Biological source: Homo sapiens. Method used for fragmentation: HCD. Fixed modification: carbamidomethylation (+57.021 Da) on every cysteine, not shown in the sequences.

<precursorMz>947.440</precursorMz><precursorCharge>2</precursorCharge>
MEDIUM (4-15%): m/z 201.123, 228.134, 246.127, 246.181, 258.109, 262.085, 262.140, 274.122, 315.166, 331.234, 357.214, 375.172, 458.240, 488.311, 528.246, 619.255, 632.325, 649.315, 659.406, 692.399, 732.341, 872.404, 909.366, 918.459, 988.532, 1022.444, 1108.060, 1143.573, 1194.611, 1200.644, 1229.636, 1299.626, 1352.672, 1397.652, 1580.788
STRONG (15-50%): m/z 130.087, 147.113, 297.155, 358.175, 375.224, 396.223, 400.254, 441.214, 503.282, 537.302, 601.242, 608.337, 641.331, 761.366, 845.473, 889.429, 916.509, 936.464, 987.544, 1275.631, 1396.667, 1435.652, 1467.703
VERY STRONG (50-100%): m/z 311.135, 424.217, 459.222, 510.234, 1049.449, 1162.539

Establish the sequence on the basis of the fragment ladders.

At charge 2+, a precursor m/z of 947.440 gives a neutral mass of 1892.865 Da.

From the C-terminus, the y series, with water plus one proton (19.018) as its origin:
y1 147.113: +128.095 = K
y2 246.181: +99.068 = V
y3 375.224: +129.043 = E
y4 503.282: +128.058 = Q
y5 632.325: +129.043 = E
y6 761.366: +129.041 = E
y7 889.429: +128.063 = Q
y8 1049.449: +160.020 = C(+57.02)
y9 1162.539: +113.090 = L/I
y10 1275.631: +113.092 = L/I
y11 1435.652: +160.021 = C(+57.02)
From the final y ion to the whole peptide (MH+): 458.22 = a gap, left open

Stepping through the b ions from the N-terminus, beginning from a proton (1.007):
b? 358.175: +357.168 = a gap, left open
b? 459.222: +101.047 = T
b? 619.255: +160.033 = C(+57.02)
b? 732.341: +113.086 = L/I

These singly charged ions give only part of the sequence: [357.168]TCLLCQEEQEVK. I and L are not distinguished.

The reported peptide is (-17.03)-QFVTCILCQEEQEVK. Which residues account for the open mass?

(-17.03)-QFV accounts for the 357.168 gap (calc. 357.169).
Peptide mass: 1892.865 Da (calculated).

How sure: confident
Interpreted peaks: y9 (1162.54), y8 (1049.45), b4 (459.22), b4-H2O (441.21), b5-H2O (601.24), y10 (1275.63), y1 (147.11), b3 (358.18), y3 (375.22), y6 (761.37), y11 (1435.65), y7 (889.43), y4 (503.28), y1-NH3 (130.09), internal TC (262.09), y7-NH3 (872.40), b6 (732.34), internal QE (258.11), internal TCI (375.17), internal CI-CO (246.13), y5 (632.33), b5 (619.26), y3-H2O (357.21), y2 (246.18), internal VT (201.12), internal CI (274.12)